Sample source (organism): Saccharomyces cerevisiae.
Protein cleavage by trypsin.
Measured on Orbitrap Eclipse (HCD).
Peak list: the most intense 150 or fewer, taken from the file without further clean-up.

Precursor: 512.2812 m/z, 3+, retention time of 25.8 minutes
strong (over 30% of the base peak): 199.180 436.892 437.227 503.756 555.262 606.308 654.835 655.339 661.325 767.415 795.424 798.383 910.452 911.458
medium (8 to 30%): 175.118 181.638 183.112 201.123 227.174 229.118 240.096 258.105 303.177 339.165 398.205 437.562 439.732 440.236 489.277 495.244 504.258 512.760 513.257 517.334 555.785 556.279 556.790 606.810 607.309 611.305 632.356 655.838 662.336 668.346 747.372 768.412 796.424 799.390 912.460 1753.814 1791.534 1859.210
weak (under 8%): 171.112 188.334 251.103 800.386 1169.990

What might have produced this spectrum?
ILPTAQLHGDNISR (high)

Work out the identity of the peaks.
m/z 175.118: y1
m/z 199.180: a2
m/z 227.174: b2
m/z 398.205: int. PTAQ
m/z 436.892: y12 3+
m/z 437.227: y12 3+ 13C
m/z 437.562: y12 3+ 13C2
m/z 489.277: y4
m/z 555.785: y10 2+
m/z 606.308: y11 2+
m/z 606.810: y11 2+ 13C
m/z 607.309: y11 2+ 13C2
m/z 654.835: y12 2+
m/z 655.339: y12 2+ 13C
m/z 655.838: y12 2+ 13C2
m/z 661.325: y6
m/z 798.383: y7
m/z 799.390: y7 13C